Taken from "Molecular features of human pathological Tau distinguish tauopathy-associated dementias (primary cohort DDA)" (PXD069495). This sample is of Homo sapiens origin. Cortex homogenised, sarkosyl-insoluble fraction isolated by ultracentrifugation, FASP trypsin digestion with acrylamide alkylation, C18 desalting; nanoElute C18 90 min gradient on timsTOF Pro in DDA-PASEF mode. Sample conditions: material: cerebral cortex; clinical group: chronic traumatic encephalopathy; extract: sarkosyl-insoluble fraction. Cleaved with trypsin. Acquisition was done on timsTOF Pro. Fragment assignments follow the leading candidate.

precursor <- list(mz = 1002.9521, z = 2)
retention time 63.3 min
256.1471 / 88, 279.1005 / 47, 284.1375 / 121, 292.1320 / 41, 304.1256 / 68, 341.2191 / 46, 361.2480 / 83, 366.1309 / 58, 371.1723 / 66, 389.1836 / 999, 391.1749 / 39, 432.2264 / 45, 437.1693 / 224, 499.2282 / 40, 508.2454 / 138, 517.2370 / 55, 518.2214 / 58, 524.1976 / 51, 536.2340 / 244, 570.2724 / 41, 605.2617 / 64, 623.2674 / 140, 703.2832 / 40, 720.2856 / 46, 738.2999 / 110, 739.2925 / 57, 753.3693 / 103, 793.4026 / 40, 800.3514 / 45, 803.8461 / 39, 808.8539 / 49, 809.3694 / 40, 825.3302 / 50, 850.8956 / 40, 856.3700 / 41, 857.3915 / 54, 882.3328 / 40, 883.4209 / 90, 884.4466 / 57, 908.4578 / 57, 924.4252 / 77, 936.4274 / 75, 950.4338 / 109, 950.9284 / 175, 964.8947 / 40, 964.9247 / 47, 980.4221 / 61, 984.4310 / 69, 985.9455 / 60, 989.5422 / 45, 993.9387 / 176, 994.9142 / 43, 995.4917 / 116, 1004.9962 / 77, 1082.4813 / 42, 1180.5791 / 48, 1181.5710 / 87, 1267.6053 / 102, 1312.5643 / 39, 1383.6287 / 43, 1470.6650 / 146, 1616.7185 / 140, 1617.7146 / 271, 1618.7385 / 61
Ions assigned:
y2 +WS 292.1320
y3 +P 389.1836
y4 +Q 517.2370
y6 +HV 753.3693
y8 +LE 995.4917
y10 +GQ 1180.5791
y11 +S 1267.6053
b4 437.1693
b5 +V 536.2340
b6 +S 623.2674
b7 +D 738.2999
b8 +S 825.3302
b9 +G 882.3328
b15 1616.7185
b15²⁺ 808.8539
b16²⁺ +P 857.3915
b17²⁺ +W 950.4338
y3-H2O 371.1723
y4-H2O 499.2282
b3-H2O 304.1256
b5-H2O 518.2214
b6-H2O 605.2617
b7-H2O 720.2856
b14-H2O 1470.6650
b15-NH3²⁺ 800.3514
p-H2O²⁺ 993.9387
internal PW-CO 256.1471
internal YD 279.1005
internal PW 284.1375
internal SYD 366.1309
b17²⁺+i 950.9284
b15+i 1617.7146
Assignment: ASYDVSDSGQLEHVQPWS - secure, 99%
Modifications: none; Theoretical neutral mass: 2003.8861 Da; Backbone bonds with an ion: 12 of 17; From protein: ATP-dependent 6-phosphofructokinase, platelet type (PFKP, Q01813); Protein's organism: Homo sapiens; Observed mass: 2003.890 Da